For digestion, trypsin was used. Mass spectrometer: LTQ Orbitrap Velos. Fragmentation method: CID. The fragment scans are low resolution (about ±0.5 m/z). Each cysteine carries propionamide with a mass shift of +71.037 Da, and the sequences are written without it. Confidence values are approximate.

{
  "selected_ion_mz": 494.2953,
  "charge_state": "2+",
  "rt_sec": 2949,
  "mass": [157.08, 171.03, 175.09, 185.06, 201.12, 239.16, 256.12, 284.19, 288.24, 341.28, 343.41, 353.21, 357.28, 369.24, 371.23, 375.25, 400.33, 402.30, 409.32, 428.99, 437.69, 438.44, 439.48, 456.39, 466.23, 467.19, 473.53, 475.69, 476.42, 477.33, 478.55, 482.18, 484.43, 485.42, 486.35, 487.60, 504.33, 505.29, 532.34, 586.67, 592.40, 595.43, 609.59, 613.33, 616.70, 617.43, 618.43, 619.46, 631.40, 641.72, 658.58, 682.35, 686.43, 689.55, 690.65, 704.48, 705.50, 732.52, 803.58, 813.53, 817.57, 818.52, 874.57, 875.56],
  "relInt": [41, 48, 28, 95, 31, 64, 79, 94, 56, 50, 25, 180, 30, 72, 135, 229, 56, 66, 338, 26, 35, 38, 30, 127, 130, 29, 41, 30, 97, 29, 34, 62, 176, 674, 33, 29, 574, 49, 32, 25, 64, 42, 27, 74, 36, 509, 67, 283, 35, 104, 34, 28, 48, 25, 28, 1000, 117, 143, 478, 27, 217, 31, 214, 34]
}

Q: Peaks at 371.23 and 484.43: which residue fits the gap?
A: Here the gap is 113.20, a match for leucine or isoleucine (L/I) with its residue mass of 113.08.

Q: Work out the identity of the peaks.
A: 175.09 y1 +R | 288.24 y2 +I | 375.25 y3 +S | 504.33 y4 +E | 617.43 y5 +L | 704.48 y6 +S | 817.57 y7 +L | 409.32 y7++ | 874.57 y8 +G | 284.19 b3 +LGL | 371.23 b4 +S | 484.43 b5 +L | 613.33 b6 +E | 813.53 b8 +SI | 357.28 y3-H2O | 686.43 y6-H2O | 595.43 b6-H2O | 682.35 b7-H2O | 456.39 a5 | 485.42 prec-H2O++ | 505.29 y4 isotope | 618.43 y5 isotope | 705.50 y6 isotope | 818.52 y7 isotope | 875.56 y8 isotope

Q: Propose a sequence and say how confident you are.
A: LGLSLESIR, 99%

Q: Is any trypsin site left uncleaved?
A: Missed sites: 0.

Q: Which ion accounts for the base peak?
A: The ion y6 accounts for m/z 704.48: the last 6 residues (SLESIR), charge 1+.